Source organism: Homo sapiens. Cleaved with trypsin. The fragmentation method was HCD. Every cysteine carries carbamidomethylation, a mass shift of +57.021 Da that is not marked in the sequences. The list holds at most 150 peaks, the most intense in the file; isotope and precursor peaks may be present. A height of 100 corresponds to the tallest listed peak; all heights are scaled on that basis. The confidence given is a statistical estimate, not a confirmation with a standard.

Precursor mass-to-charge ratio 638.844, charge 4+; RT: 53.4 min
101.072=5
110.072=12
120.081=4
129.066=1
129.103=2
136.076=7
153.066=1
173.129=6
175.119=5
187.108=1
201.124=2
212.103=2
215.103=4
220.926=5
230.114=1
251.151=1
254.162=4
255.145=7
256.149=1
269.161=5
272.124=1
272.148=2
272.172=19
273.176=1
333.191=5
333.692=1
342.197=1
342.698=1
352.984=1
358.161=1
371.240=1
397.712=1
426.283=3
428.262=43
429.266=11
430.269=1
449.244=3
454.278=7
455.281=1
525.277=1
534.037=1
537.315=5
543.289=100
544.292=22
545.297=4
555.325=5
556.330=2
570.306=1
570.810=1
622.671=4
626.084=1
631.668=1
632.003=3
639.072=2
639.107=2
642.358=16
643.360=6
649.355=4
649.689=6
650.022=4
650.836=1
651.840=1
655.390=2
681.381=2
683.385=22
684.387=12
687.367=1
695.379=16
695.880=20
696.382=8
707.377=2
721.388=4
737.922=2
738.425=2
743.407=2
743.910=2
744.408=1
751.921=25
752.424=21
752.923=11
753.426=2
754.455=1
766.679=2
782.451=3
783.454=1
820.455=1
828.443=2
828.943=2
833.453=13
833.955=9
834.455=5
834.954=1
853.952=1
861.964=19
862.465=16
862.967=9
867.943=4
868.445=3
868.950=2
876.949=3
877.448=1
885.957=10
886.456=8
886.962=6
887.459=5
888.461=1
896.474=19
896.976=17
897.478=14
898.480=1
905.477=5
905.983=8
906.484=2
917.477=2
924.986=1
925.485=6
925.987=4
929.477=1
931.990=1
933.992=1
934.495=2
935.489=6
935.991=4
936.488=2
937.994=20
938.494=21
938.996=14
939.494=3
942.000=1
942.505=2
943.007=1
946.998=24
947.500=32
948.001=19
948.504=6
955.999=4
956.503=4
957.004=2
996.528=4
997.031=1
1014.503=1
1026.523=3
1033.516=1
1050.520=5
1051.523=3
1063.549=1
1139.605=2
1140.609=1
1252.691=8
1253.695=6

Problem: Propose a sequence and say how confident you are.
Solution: RPSITQVDELLHIYGSTVDGVPR 0.99

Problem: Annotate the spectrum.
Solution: 101.072: Imm-Q, 110.072: Imm-H, 136.076: Imm-Y, 173.129: internal SI-CO, 175.119: y1, 187.108: internal VD-CO, 201.124: internal SI, 212.103: internal TQ-H2O, 215.103: internal VD, 230.114: internal TQ, 251.151: internal LH, 254.162: b2, 255.145: y2-NH3, 256.149: y2-NH3 13C, 269.161: b5-H2O^2, 272.124: internal VDG, 272.148: y5^2, 272.172: y2, 273.176: y2 13C, 333.191: b6-H2O^2, 333.692: b6-H2O^2 13C, 342.197: b6^2, 358.161: internal DEL, 371.240: y3, 426.283: a4, 428.262: y4, 429.266: y4 13C, 430.269: y4 13C2, 449.244: b8^2, 454.278: b4, 455.281: b4 13C, 525.277: y5-H2O, 537.315: b5-H2O, 543.289: y5, 544.292: y5 13C, 545.297: y5 13C2, 555.325: b5, 556.330: b5 13C, 570.306: b10^2, 570.810: b10^2 13C, 642.358: y6, 643.360: y6 13C, 650.836: y12^2, 655.390: a6, 683.385: b6, 684.387: b6 13C, 695.379: b12^2, 695.880: b12^2 13C, 696.382: b12^2 13C2, 707.377: y13^2, 743.407: y7, 744.408: y7 13C, 751.921: b13^2, 752.424: b13^2 13C, 752.923: b13^2 13C2, 753.426: b13^2 13C3, 754.455: a7, 782.451: b7, 783.454: b7 13C, 828.443: y15^2, 828.943: y15^2 13C, 833.453: b14^2, 833.955: b14^2 13C, 834.455: b14^2 13C2, 834.954: b14^2 13C3, 861.964: b15^2, 862.465: b15^2 13C, 862.967: b15^2 13C2, 876.949: y16-H2O^2, 877.448: y16-H2O^2 13C, 885.957: y16^2, 886.456: y16^2 13C, 886.962: y16^2 13C2, 887.459: y16^2 13C3, 896.474: b16-H2O^2, 896.976: b16-H2O^2 13C, 897.478: b16-H2O^2 13C2, 905.477: b16^2, 905.983: b16^2 13C, 906.484: b16^2 13C2, 935.489: y17^2, 935.991: y17^2 13C, 936.488: y17^2 13C2, 946.998: b17-H2O^2, 947.500: b17-H2O^2 13C, 948.001: b17-H2O^2 13C2, 948.504: b17-H2O^2 13C3, 955.999: b17^2, 956.503: b17^2 13C, 957.004: b17^2 13C2, 996.528: b18-H2O^2, 997.031: b18-H2O^2 13C, 1026.523: b9, 1050.520: y10, 1051.523: y10 13C, 1139.605: b10, 1140.609: b10 13C, 1252.691: b11, 1253.695: b11 13C

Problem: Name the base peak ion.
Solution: m/z 543.289 is due to y5, that is, the last 5 residues (DGVPR), charge 1+.

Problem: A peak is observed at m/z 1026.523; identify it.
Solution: That's b9 at m/z 1026.523, in other words the first 9 residues (RPSITQVDE), charge 1+.

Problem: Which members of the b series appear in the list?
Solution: b2, b4, b5, b6, b7, b8, b9, b10, b11, b12, b13, b14, b15, b16 and b17.

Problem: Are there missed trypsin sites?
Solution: None present.